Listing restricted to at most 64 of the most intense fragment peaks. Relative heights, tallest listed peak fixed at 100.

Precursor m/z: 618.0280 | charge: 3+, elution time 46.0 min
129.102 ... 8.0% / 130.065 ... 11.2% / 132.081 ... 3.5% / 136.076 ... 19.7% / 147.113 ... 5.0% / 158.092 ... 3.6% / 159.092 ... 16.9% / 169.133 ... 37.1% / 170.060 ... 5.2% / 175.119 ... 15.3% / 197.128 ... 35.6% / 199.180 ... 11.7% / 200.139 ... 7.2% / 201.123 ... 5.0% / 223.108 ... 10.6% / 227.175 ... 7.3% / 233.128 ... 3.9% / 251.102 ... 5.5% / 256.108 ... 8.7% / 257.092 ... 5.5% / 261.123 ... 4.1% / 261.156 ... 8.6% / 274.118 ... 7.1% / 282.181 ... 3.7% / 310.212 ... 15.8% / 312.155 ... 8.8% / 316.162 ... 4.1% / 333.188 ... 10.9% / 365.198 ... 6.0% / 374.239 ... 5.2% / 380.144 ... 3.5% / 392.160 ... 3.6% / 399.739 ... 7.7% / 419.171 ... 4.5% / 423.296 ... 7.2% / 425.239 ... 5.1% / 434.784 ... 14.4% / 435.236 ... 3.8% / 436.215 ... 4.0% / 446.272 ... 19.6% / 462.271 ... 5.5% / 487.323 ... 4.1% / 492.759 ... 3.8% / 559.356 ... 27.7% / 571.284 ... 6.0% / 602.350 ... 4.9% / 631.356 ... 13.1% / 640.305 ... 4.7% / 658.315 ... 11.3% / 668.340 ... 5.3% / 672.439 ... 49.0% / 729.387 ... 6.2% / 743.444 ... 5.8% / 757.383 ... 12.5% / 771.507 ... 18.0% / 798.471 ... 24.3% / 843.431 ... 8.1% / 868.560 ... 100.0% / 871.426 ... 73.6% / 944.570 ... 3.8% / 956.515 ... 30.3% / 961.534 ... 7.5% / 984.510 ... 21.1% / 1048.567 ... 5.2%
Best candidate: GLRDESVNIPVIILSAR - 0.99
Modifications: none; Molecular formula: C81H142N24O25; Bonds covered: 11 of 16; Protein: Transcriptional regulator (VSAL_I1979, B6EH82); Residues: 65-81; Protein's organism: Aliivibrio salmonicida; Measured neutral mass: 1851.062 Da; Residues whose order the peaks leave open: G1-E5, S15-A16
Assignments: y1+ +R at 175.119, y3+ +SA at 333.188, y4+ +L at 446.272, y5+ +I at 559.356, y6+ +I at 672.439, y7+ +V at 771.507, y8+ +P at 868.560, y8++ at 434.784, b5+ at 571.284, b6+ +S at 658.315, b7+ +V at 757.383, b8+ +N at 871.426, b8++ at 436.215, b9+ +I at 984.510, b9++ at 492.759, y1-NH3+ at 158.092, y3-NH3+ at 316.162, b6-H2O+ at 640.305, a7+ at 729.387, a8+ at 843.431, a9+ at 956.515, internal PV-CO at 169.133, internal PV at 197.128, internal II-CO at 199.180, internal LS at 201.123, internal II at 227.175, internal IPV at 310.212, internal IPVI at 423.296

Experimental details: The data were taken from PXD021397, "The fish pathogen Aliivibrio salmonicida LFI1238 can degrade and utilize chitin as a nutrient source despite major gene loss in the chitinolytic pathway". Sampled organism(s): Aliivibrio salmonicida LFI1238. Conditions of this sample: strain: LFI1238; medium: minimal medium with 1% beta-chitin as sole carbon source; time: mid-exponential phase. The protease here was trypsin. The spectra come from Q Exactive, and fragmentation was by HCD.